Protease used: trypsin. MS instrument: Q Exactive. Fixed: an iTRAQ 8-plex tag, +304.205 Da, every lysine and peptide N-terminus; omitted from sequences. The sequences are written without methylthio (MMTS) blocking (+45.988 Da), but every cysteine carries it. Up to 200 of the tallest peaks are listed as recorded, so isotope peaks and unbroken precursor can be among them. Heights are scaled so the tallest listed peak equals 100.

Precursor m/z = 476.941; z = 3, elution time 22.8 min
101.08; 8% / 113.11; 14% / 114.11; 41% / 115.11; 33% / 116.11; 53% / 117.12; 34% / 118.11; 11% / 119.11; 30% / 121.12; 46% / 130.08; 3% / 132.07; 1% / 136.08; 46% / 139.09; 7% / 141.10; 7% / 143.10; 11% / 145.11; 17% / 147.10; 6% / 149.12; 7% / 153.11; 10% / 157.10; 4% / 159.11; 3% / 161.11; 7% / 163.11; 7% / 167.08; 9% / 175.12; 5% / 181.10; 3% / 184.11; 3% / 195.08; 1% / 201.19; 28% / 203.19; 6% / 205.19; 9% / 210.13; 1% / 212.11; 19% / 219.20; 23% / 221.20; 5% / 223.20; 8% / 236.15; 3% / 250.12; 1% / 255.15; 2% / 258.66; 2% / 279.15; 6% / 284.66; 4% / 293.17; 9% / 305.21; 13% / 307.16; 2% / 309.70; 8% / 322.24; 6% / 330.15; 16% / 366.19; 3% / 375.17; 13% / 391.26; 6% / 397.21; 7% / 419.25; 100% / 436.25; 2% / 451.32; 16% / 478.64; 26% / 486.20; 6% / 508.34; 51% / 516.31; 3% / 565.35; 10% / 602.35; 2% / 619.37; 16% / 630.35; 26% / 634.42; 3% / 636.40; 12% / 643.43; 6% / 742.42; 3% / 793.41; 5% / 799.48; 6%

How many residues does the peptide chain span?
Number of residues: 8.

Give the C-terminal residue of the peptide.
That is glycine (G).

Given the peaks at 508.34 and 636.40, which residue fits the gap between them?
The spacing of 128.06 matches glutamine (Q), whose residue mass is 128.06.

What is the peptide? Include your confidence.
GGPNYQKG
Estimated confidence: confident, 98%

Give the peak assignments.
y2 at 508.34, y3 at 636.40, b2 at 419.25, b3 at 516.31, b4 at 630.35, b5 at 793.41, y3-NH3 at 619.37, a2 at 391.26, a4 at 602.35, cleaved tag at 305.21, reporter ion at 113.11, reporter ion at 114.11, reporter ion at 115.11, reporter ion at 116.11, reporter ion at 117.12, reporter ion at 118.11, reporter ion at 119.11

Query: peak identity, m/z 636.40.
The signal at m/z 636.40 corresponds to y3, namely the last 3 residues (QKG), charge 1+.

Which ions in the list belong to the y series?
y2 and y3.

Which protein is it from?
ATP citrate synthase (aclb, Q93YH3, Lupinus albus), residues 377 to 384; the same sequence is also encoded elsewhere (other genes: 6).